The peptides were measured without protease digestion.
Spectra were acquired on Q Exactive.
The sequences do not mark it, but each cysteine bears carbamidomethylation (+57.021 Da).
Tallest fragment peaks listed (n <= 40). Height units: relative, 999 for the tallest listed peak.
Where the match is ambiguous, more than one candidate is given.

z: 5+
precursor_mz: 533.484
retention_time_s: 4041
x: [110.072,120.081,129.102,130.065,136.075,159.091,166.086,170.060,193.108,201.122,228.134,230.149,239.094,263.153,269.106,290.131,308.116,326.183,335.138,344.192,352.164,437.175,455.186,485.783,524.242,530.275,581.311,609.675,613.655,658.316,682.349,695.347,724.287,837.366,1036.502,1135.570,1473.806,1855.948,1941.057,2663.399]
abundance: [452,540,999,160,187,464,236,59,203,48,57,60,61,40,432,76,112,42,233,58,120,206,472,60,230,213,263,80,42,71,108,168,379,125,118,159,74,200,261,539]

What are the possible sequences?
HMWPGDIKAVLDKLHNLNTKWF (firm, 99%)

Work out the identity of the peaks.
Imm-F: 120.08
p: 2663.40
b3: 455.19
Imm-W: 159.09
Imm-H: 110.07
b2: 269.11
b6: 724.29
y4: 581.31
y1: 166.09
y8(2+): 530.28
b3-H2O: 437.18
b16: 1855.95
y5: 695.35
b10: 1135.57
b7: 837.37
y2: 352.16
b9: 1036.50
b12(2+): 682.35
y15(3+): 609.68
internal TK: 230.15
internal NTK: 344.19
internal NL: 228.13
internal NTK-H2O: 326.18

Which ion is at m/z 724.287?
The peak at m/z 724.287 is b6: the first 6 residues (HMWPGD), charge 1+.